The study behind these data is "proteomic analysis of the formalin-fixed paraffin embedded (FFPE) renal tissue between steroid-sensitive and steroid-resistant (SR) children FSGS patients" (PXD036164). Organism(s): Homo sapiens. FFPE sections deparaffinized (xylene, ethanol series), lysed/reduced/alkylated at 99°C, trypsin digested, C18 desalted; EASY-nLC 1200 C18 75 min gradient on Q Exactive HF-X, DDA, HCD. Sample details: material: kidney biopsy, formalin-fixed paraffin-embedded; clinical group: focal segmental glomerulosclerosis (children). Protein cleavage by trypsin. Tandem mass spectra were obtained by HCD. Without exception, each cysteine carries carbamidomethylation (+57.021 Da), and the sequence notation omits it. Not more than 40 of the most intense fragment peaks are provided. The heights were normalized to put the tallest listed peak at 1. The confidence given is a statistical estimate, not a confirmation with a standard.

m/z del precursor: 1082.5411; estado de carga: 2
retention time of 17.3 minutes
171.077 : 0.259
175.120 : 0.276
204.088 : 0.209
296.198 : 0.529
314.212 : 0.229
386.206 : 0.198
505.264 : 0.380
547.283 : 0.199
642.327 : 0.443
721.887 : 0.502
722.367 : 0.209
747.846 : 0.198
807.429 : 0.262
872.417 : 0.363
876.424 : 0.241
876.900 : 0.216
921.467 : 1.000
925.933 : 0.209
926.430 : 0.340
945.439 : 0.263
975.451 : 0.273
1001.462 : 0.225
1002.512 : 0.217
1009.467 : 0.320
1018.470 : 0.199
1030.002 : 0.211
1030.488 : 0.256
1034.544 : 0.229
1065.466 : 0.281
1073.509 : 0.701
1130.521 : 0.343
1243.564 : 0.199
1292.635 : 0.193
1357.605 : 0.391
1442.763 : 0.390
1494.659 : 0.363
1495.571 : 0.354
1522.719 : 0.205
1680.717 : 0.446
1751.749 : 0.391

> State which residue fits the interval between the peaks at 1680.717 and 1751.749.
The interval measures 71.032 and matches alanine (A), residue mass 71.037.

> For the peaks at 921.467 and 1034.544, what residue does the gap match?
gap=113.077; residue=leucine or isoleucine (L/I); residue mass=113.084

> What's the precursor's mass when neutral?
Computed: 2163.068 Da. Method: (m/z − 1.00728) × 2.

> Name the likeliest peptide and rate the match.
1) ITVVAGEHNIEETEHTEQK 0.99

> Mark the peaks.
b3-18 296.198; b3 314.212; y3-18 386.206; y4 505.264; y5 642.327; y12^2 747.846; b8 807.429; y7 872.417; b9 921.467; y16^2 925.933; y16^2+i 926.430; b17^2 945.439; y17^2 975.451; y8 1001.462; b18^2 1009.467; b10 1034.544; precursor-18^2 1073.509; y10 1243.564; b12 1292.635; y11 1357.605; y12 1494.659; b14 1522.719; y14 1680.717; y15 1751.749

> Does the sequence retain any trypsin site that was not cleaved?
None.

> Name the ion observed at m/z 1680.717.
The ion y14 gives the peak at m/z 1680.717; it corresponds to the last 14 residues (GEHNIEETEHTEQK), charge 1+.